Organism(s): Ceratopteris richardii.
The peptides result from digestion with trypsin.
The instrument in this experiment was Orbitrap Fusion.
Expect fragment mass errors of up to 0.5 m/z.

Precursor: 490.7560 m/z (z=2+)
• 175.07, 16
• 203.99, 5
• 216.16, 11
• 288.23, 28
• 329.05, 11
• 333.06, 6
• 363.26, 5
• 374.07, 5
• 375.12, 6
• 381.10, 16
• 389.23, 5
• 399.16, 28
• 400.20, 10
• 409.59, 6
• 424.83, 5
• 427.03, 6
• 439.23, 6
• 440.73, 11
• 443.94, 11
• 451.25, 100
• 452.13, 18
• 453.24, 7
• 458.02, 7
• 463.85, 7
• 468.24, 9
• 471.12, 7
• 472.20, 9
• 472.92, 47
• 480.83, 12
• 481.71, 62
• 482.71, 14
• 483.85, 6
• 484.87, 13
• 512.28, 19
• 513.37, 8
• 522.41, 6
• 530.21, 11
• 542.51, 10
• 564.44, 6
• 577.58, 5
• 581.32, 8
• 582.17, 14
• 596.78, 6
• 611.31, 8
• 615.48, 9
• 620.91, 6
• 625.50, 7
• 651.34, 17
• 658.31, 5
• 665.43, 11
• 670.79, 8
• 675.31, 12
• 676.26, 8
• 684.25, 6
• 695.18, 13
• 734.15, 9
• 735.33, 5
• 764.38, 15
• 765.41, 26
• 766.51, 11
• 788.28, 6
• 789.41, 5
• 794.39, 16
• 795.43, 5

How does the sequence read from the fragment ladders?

A precursor at m/z 490.7560 with charge 2+ means a neutral mass of 979.497 Da.

y fragments, read from the C-terminus, starting with one water and one proton (19.018):
y1 175.07: +156.05 = R
y2 288.23: +113.16 = L/I
y3 451.25: +163.02 = Y
y4 564.44: +113.19 = L/I
y5 665.43: +100.99 = T
y6 794.39: +128.96 = E
Last y ion to whole peptide (MH+): 186.11 = a gap (could be W, or A + D, or E + G, or S + V, in either order)

These steps get as far as [186.11 Da]ETLYLR, leaving the gaps open. L = Leu or Ile.

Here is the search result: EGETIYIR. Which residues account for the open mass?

EG weighs 186.064, for the gap of 186.11.
Whole peptide: calculated 979.497 Da, measured 979.497.

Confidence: 99%
Interpreted peaks: y1 = 175.07, y2 = 288.23, y3 = 451.25, y4 = 564.44, y5 = 665.43, y6 = 794.39, b5 = 530.21, b4-H2O = 399.16, b5-H2O = 512.28, b6-H2O = 675.31, b7-H2O = 788.28, parent-H2O^2 = 481.71, b4-H2O+i = 400.20, y3+i = 452.13, b5-H2O+i = 513.37, y6+i = 795.43